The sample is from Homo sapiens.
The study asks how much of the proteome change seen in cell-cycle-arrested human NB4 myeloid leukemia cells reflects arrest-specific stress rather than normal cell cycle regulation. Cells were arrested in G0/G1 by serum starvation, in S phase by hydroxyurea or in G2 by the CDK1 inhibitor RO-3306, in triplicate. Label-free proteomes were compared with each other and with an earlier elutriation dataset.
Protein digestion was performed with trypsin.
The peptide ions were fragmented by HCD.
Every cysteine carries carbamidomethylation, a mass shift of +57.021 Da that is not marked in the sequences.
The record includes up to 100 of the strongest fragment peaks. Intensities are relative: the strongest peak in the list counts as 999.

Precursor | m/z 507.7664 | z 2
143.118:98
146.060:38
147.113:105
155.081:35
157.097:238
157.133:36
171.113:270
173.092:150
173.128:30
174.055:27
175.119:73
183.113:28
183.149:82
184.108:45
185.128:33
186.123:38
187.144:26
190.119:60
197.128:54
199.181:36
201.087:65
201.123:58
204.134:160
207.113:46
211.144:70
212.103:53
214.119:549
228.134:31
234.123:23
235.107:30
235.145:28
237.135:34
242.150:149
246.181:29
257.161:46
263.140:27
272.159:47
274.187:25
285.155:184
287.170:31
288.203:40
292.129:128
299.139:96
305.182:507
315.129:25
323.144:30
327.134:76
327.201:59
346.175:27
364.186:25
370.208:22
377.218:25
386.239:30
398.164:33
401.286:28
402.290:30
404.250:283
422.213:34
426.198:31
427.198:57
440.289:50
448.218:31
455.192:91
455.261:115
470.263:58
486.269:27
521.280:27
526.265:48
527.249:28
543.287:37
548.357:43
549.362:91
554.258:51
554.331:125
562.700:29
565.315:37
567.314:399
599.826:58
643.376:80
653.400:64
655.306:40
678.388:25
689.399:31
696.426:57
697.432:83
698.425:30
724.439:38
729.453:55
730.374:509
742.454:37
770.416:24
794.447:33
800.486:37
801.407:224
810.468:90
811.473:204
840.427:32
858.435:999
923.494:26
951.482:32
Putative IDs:
#1 [Carbamyl]-LGAYYVTGK, confident
PTMs: carbamylation on the N-terminus; Chemical formula: C47H71N11O14; Calculated monoisotopic mass: 1013.5182 Da; Precursor error: +0.0 ppm; Neutral mass: 1013.518 Da; Residues the ladder does not order: none
Ions assigned: 147.113 -> y1 | 157.097 -> b1 | 173.128 -> internal-VT-CO | 183.113 -> internal-VT-H2O | 186.123 -> a2 | 201.123 -> internal-VT | 204.134 -> y2 | 207.113 -> internal-AY-CO | 214.119 -> b2 | 235.107 -> internal-AY | 235.145 -> internal-YV-CO | 257.161 -> a3 | 263.140 -> internal-YV | 285.155 -> b3 | 287.170 -> y3-H2O | 292.129 -> internal-GAY | 299.139 -> internal-YY-CO | 305.182 -> y3 | 327.134 -> internal-YY | 346.175 -> internal-YVT-H2O | 364.186 -> internal-YVT | 386.239 -> y4-H2O | 404.250 -> y4 | 448.218 -> b4 | 455.192 -> internal-GAYY | 527.249 -> internal-YYVT | 567.314 -> y5 | 730.374 -> y6 | 801.407 -> y7 | 840.427 -> y8-H2O | 858.435 -> y8